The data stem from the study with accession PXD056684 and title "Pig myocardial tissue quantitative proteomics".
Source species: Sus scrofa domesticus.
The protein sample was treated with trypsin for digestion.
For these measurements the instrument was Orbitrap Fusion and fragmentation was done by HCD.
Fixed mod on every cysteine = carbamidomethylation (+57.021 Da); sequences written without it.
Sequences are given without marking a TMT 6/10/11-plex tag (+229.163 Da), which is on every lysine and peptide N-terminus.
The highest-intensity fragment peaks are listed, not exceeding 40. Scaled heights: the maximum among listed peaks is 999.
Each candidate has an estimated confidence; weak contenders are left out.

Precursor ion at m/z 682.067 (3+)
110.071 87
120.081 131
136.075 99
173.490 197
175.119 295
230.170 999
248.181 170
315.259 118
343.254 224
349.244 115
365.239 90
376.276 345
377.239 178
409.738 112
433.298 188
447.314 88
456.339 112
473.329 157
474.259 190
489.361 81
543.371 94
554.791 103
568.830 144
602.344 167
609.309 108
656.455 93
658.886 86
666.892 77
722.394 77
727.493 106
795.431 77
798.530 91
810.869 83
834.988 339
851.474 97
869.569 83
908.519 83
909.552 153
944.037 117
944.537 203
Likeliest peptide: LISLAAALDENRDGK (0.99)
PTMs: only the fixed ones
Molecular formula: C83[13C]8H156N22[15N]2O28
Calculated monoisotopic mass: 2043.1730 Da
Matched intensity: 45%
Backbone bonds with an ion: 11 of 14
What each peak is:
- 230.170: cleaved tag
- 376.276: y1
- 343.254: b1
- 474.259: y6^2
- 433.298: y2
- 315.259: a1
- 456.339: b2
- 409.738: y5^2
- 727.493: b5
- 851.474: y14^2
- 543.371: b3
- 656.455: b4
- 798.530: b6
- 869.569: b7